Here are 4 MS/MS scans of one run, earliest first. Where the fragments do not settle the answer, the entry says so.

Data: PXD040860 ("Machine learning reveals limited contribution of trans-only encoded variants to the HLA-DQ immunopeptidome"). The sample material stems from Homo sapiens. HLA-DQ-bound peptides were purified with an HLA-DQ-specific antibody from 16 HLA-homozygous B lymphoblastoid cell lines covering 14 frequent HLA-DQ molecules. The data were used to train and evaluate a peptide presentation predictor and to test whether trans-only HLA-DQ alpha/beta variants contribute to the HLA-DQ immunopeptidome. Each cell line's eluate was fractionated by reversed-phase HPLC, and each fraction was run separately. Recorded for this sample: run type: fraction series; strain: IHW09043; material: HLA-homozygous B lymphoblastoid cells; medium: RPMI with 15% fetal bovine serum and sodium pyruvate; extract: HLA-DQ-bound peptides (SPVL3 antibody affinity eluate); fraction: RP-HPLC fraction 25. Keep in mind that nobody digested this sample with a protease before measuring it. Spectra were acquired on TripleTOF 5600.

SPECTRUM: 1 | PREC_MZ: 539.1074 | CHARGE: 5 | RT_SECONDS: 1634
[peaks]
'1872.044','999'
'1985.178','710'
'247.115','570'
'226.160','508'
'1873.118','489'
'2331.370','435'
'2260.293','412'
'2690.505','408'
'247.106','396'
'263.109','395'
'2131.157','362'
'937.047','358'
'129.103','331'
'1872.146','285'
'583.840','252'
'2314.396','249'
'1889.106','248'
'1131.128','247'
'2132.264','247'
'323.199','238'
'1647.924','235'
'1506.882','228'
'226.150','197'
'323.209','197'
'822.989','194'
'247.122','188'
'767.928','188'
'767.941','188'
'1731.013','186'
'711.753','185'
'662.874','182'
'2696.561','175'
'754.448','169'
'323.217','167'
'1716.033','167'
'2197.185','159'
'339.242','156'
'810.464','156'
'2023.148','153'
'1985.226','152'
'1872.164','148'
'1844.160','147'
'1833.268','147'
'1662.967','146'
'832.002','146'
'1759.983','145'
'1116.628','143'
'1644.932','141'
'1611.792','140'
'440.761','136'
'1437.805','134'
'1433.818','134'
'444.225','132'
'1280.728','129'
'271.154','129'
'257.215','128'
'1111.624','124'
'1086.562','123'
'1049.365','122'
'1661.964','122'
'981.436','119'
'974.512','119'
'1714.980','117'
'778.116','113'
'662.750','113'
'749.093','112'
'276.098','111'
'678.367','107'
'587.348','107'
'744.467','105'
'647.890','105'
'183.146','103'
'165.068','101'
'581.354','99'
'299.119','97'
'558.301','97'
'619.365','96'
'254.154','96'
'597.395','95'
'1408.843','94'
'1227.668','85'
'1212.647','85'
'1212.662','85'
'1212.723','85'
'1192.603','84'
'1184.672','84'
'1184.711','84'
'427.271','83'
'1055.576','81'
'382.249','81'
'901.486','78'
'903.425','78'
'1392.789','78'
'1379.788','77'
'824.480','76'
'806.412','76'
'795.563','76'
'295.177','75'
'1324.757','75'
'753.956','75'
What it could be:
#1 LPKPPKPVSKMRMATPLLM[+15.9949]QALPM [0.80]
#2 LPKPPKPVSKMRMATPLLMQALPM[+15.9949] [0.10]
Protein's organism: Homo sapiens
Fragment ions (first sequence): 183.146 -> a2, 247.115 -> y2, 339.242 -> b3, 587.348 -> b16^3, 662.750 -> b18^3, 711.753 -> b19^3, 754.448 -> b20^3, 778.116 -> b21^3, 822.989 -> b15-18^2, 832.002 -> b15^2, 937.047 -> b17^2, 1131.128 -> b20^2, 1280.728 -> y23-18^2, 1644.932 -> b15-18, 1662.967 -> b15, 1759.983 -> b16, 1873.118 -> b17, 2314.396 -> b21-18

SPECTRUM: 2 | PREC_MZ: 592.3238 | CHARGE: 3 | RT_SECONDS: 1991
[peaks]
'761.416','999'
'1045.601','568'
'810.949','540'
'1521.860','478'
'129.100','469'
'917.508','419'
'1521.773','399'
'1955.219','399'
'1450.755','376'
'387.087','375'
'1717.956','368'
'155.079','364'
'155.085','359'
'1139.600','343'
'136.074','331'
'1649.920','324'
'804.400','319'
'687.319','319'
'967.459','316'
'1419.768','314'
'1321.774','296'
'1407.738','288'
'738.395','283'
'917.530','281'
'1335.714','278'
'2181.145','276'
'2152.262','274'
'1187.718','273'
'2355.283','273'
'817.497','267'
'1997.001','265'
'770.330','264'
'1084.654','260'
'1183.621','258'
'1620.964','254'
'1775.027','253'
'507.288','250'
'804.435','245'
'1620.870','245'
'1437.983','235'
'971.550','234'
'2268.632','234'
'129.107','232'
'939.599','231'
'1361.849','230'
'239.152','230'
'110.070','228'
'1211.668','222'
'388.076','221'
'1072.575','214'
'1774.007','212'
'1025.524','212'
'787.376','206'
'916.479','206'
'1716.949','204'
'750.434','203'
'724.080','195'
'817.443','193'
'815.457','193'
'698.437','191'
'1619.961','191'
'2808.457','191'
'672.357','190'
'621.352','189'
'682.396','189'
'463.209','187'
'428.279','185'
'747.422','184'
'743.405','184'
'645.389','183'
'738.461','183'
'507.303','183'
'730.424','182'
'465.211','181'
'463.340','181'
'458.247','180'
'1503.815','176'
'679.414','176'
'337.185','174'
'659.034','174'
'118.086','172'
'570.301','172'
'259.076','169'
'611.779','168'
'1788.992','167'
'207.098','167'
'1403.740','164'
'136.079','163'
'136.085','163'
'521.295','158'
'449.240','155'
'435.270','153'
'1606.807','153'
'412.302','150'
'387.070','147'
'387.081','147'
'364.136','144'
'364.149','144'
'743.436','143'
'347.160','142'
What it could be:
#1 GPVAEYLKISKEIGGDV [0.99]
Modifications: none
Share of listed intensity explained: 27%
Protein's organism: Homo sapiens
Fragment ions: 118.086 -> y1, 136.074 -> imm(Y), 155.079 -> b2, 347.160 -> y4, 364.149 -> AEY internal, 521.295 -> b10-17^2, 743.405 -> b14^2, 761.416 -> y14^2, 787.376 -> y8-17, 804.400 -> y8, 810.949 -> y15^2, 917.508 -> y9, 971.550 -> b9, 1045.601 -> y10, 1321.774 -> y12, 1450.755 -> y13, 1503.815 -> y14-18, 1521.773 -> y14, 1620.870 -> y15, 1717.956 -> y16

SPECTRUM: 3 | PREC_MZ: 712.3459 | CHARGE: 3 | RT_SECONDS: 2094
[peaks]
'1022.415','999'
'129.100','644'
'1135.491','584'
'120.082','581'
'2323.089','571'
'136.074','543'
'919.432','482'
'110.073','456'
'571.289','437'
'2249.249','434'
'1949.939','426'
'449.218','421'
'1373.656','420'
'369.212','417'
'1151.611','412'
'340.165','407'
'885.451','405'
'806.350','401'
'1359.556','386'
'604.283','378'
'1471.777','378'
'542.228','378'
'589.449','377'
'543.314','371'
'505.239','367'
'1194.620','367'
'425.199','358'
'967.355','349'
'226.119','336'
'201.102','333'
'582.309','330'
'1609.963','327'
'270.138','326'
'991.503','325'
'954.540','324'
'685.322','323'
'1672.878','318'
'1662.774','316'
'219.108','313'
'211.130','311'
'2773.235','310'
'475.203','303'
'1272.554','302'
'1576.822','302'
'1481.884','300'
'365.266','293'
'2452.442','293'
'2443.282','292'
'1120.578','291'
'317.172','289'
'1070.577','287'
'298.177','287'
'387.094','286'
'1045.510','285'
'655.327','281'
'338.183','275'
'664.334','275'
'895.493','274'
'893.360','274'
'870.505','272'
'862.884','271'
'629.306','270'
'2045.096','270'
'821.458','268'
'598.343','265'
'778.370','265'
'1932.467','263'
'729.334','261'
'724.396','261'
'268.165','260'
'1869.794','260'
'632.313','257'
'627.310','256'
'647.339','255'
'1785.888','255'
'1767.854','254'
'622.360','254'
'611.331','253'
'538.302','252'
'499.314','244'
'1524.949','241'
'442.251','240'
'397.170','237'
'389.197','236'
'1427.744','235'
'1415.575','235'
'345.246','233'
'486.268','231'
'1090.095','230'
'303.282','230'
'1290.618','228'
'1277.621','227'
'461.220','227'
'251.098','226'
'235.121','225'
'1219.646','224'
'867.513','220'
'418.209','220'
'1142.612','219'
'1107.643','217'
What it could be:
#1 SPILFAFSHLESSDGEAGRD [0.99]
Modifications: none
Share of listed intensity explained: 17%
Protein's organism: Homo sapiens
Fragment ions: 110.073 -> imm(H), 120.082 -> imm(F), 298.177 -> b3, 418.209 -> y4, 604.283 -> y6, 806.350 -> y8, 862.884 -> y16^2, 893.360 -> y9, 919.432 -> y17^2, 1022.415 -> y10, 1135.491 -> y11, 1272.554 -> y12, 1359.556 -> y13

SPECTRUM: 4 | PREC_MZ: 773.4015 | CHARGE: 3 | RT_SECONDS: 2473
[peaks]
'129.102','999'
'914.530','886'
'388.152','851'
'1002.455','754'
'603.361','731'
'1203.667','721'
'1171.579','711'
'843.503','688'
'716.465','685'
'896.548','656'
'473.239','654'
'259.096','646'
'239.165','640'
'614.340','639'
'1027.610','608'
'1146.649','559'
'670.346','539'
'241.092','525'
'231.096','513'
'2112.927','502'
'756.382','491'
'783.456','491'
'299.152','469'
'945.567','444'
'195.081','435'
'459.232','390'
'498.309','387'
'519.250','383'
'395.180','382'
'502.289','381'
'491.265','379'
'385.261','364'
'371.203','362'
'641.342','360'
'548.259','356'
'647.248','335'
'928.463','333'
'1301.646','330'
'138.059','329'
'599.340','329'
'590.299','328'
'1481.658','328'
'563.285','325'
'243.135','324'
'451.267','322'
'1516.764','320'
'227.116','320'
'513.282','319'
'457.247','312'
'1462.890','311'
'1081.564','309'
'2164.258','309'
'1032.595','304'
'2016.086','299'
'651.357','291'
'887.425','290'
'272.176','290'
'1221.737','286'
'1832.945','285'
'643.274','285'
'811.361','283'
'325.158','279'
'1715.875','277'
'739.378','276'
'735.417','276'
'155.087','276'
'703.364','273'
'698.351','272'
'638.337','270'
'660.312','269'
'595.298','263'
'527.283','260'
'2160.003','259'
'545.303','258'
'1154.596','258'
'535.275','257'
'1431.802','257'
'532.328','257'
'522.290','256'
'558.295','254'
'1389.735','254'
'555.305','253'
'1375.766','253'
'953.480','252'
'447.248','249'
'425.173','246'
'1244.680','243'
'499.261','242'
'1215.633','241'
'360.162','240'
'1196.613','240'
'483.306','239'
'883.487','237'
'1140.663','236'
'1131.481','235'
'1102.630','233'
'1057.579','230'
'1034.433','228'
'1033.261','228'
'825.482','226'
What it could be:
#1 TPGGSSVGMLDLGGGSTQIAFLPR [0.99]
Modifications: none
Share of listed intensity explained: 17%
Protein's organism: Homo sapiens
Fragment ions: 272.176 -> y2, 385.261 -> y3, 532.328 -> y4, 545.303 -> y10^2, 603.361 -> y5, 716.465 -> y6, 887.425 -> b10, 945.567 -> y8, 1002.455 -> b11, 1032.595 -> y9, 1146.649 -> y11, 1154.596 -> b13-18, 1203.667 -> y12, 1431.802 -> y14, 1715.875 -> b19